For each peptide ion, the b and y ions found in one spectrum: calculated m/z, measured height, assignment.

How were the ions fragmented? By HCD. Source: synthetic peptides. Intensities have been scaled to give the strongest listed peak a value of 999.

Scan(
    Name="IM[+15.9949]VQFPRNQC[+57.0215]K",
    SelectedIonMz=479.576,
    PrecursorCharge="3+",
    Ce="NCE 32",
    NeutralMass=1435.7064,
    msms={147.113: (190, "y1"), 261.127: (280, "b2"), 307.143: (190, "y2"), 360.195: (40, "b3"), 401.703: (150, "y6²⁺"), 475.237: (370, "y7²⁺"), 539.267: (470, "y8²⁺"), 549.245: (70, "y4"), 588.801: (999, "y9²⁺"), 662.318: (659, "y10²⁺"), 705.346: (70, "y5"), 802.399: (939, "y6"), 949.467: (699, "y7"), 1077.526: (300, "y8"), 1176.594: (20, "y9")}
)

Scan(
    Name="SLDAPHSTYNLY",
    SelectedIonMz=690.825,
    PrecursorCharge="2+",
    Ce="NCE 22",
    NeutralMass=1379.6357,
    msms={182.081: (739, "y1"), 201.123: (390, "b2"), 295.165: (529, "y2"), 316.150: (290, "b3"), 387.187: (120, "b4"), 409.208: (70, "y3"), 486.725: (30, "b9²⁺"), 543.746: (979, "b10²⁺"), 572.271: (20, "y4"), 590.767: (20, "y10²⁺"), 600.288: (999, "b11²⁺"), 621.299: (30, "b6"), 647.309: (10, "y11²⁺"), 673.319: (30, "y5"), 708.331: (20, "b7"), 809.379: (40, "b8"), 972.442: (140, "b9"), 994.463: (100, "y8"), 1065.500: (50, "y9"), 1086.485: (829, "b10"), 1180.527: (180, "y10"), 1199.569: (370, "b11")}
)

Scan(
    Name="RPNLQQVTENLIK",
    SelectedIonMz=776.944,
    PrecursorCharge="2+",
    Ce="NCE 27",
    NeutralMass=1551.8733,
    msms={147.113: (400, "y1"), 260.197: (400, "y2"), 590.807: (999, "b10²⁺"), 647.349: (999, "b11²⁺"), 836.474: (200, "b7"), 1066.564: (400, "b9"), 1180.607: (400, "b10"), 1293.691: (599, "b11"), 1406.775: (400, "b12")}
)

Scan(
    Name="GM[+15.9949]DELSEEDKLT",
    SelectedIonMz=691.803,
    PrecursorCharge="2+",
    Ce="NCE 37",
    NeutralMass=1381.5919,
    msms={120.066: (210, "y1"), 205.064: (939, "b2"), 233.150: (170, "y2"), 320.091: (999, "b3"), 361.245: (360, "y3"), 449.134: (290, "b4"), 476.271: (190, "y4"), 562.218: (70, "b5"), 605.314: (90, "y5"), 649.250: (30, "b6"), 734.357: (60, "y6"), 778.292: (10, "b7"), 821.389: (190, "y7"), 907.335: (10, "b8"), 934.473: (90, "y8"), 1022.362: (10, "b9"), 1063.515: (30, "y9"), 1150.457: (10, "b10"), 1178.542: (80, "y10")}
)

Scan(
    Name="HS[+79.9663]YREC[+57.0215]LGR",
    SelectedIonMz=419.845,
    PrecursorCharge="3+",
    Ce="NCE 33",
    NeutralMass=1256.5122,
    msms={175.119: (260, "y1"), 232.140: (290, "y2"), 305.065: (150, "b2"), 312.618: (160, "b4²⁺"), 345.224: (250, "y3"), 395.703: (190, "y6²⁺"), 457.155: (60, "b6²⁺"), 477.235: (999, "y7²⁺"), 505.255: (350, "y4"), 634.298: (400, "y5")}
)

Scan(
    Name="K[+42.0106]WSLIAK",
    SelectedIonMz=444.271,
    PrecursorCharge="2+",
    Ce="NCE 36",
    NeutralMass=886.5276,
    msms={147.113: (619, "y1"), 218.150: (999, "y2"), 331.234: (420, "y3"), 357.192: (470, "b2"), 444.224: (400, "b3"), 444.318: (130, "y4"), 531.350: (689, "y5"), 557.308: (60, "b4"), 717.429: (300, "y6")}
)

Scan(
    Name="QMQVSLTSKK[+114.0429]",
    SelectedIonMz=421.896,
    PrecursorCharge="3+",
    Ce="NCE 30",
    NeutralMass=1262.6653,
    msms={260.106: (270, "b2"), 261.156: (330, "y1"), 289.169: (80, "y4²⁺"), 345.711: (30, "y5²⁺"), 388.165: (270, "b3"), 389.251: (280, "y2"), 476.283: (490, "y3"), 487.233: (170, "b4"), 574.265: (120, "b5"), 577.330: (999, "y4"), 690.414: (210, "y5"), 777.446: (260, "y6"), 875.429: (20, "b8"), 876.515: (30, "y7"), 1003.524: (10, "b9")}
)

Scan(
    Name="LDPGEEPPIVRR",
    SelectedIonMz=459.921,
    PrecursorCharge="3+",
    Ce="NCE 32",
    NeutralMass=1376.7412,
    msms={175.119: (100, "y1"), 229.118: (100, "b2"), 320.716: (30, "y5²⁺"), 369.243: (589, "y6²⁺"), 430.288: (20, "y3"), 433.764: (110, "y7²⁺"), 498.285: (150, "y8²⁺"), 526.796: (999, "y9²⁺"), 575.322: (859, "y10²⁺"), 632.836: (20, "y11²⁺"), 640.425: (50, "y5"), 737.478: (100, "y6")}
)

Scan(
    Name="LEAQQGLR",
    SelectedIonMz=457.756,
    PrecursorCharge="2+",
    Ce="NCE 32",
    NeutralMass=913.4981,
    msms={175.119: (230, "y1"), 243.134: (350, "b2"), 288.203: (30, "y2"), 314.171: (40, "b3"), 345.224: (140, "y3"), 473.283: (220, "y4"), 601.342: (190, "y5"), 672.379: (999, "y6"), 740.394: (10, "b7"), 801.421: (310, "y7")}
)